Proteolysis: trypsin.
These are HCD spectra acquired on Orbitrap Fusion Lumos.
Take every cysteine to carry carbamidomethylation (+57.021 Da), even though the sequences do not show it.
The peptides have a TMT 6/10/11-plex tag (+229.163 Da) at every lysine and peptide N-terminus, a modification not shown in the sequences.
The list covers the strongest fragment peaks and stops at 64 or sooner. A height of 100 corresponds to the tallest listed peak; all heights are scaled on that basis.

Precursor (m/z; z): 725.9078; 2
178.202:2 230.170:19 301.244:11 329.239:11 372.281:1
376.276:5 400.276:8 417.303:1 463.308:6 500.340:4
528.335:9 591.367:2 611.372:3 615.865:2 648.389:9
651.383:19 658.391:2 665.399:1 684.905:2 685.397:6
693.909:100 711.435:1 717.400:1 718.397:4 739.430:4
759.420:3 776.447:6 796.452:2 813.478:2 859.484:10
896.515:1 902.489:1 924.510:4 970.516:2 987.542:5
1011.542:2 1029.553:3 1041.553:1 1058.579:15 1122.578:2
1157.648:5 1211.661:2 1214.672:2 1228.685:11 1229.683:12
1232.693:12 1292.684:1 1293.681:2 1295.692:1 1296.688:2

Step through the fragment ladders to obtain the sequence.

For precursor m/z 725.9078 and charge 2+: neutral mass 1449.801 Da.

The y ladder begins at 19.018 (water plus a proton) and is read from the C-terminus:
y1 376.276: +357.258 = K(+229.16)
y2 463.308: +87.032 = S
y3 591.367: +128.059 = Q
y4 648.389: +57.022 = G
y5 776.447: +128.058 = Q
y ion 1122.578: +346.131 = a gap, left open
Remaining mass between the last y ion and MH+: 328.23 = V with the terminal +229.16

b ions, from the N-terminus, starting at a proton (1.007):
b1 329.239: +328.232 = V with the terminal +229.16
b2 400.276: +71.037 = A
b3 528.335: +128.059 = Q

b 528.335 plus y 776.447 differs from the neutral mass plus two protons by 147.03 = M(+15.99)

VAQM[Oxidation]QGQSK, calculated mass 1449.802 Da, is the peptide that was matched.

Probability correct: 0.99
Interpreted peaks: 376.276: y1, 463.308: y2, 591.367: y3, 648.389: y4, 776.447: y5, 1122.578: y8, 329.239: b1, 400.276: b2, 528.335: b3, 759.420: y5-NH3, 859.484: y6-CH4SO, 987.542: y7-CH4SO, 1058.579: y8-CH4SO, 611.372: b4-CH4SO, 739.430: b5-CH4SO, 796.452: b6-CH4SO, 924.510: b7-CH4SO, 1011.542: b8-CH4SO, 301.244: a1, 372.281: a2, 500.340: a3, 693.909: precursor-CH4SO^2+, 717.400: precursor-NH3^2+, 230.170: tag ion